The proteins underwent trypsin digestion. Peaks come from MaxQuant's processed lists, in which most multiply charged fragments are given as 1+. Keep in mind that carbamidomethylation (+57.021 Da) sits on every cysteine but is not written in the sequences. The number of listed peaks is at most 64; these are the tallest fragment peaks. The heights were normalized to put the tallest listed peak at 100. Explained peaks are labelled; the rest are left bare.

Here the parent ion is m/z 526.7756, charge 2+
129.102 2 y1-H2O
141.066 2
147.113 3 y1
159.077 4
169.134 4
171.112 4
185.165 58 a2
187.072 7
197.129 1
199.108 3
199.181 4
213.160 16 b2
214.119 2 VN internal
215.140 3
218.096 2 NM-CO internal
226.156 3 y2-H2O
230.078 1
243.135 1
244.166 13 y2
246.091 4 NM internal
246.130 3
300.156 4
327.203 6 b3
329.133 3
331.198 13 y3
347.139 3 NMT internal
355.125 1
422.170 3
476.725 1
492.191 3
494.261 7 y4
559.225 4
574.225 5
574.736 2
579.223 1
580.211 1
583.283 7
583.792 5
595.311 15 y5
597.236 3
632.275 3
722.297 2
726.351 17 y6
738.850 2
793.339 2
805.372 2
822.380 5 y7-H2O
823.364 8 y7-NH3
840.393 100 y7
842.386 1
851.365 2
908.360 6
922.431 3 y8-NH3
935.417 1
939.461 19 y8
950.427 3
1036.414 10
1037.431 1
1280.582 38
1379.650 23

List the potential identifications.
LVNMTYSPK (0.99)